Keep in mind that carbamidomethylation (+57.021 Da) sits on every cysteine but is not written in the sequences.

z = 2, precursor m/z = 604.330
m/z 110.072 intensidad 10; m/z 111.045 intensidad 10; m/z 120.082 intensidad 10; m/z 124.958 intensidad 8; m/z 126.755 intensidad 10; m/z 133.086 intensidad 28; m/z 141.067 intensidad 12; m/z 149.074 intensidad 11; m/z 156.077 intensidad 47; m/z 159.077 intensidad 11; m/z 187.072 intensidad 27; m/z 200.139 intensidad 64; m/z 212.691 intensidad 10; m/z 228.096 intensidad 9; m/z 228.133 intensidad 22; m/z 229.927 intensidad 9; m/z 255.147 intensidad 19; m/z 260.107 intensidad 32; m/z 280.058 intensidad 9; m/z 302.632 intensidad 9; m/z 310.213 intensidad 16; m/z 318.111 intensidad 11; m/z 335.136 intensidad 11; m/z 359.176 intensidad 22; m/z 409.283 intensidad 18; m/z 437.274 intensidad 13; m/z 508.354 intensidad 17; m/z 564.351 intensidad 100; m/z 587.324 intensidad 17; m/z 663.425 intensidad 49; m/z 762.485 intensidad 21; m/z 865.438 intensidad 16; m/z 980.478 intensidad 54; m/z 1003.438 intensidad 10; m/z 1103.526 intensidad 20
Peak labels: imm H (110.072) | y1 (156.077) | a2 (159.077) | b2 (187.072) | y2 (255.147) | int(PVL) (310.213) | b3 (318.111) | int(MQV) (359.176) | int(VPVL) (409.283) | y5 (564.351) | y6 (663.425) | y7 (762.485)
Rank 1: GEMQVVPVLVH
Probability correct: 99%
Other candidates: nothing close
Elemental formula: C54H90N14O15S | Monoisotopic mass: 1206.6431 Da | Backbone bonds with an ion: 7 of 10 | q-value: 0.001 | Peptide ends: one end was not made by the enzyme | Stretches of unproven order: G1-E2, P7-L9

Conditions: Derived from Homo sapiens. Sample conditions: strain: HEK293T; material: cell lysate immunoprecipitate; genotype: overexpression of tagged ZMYND8, ubiquitin and SPOP. Protease used: trypsin. The data come from LTQ Orbitrap Elite. Multiply charged fragments may be listed at their singly charged m/z, since the data were charge-deconvoluted.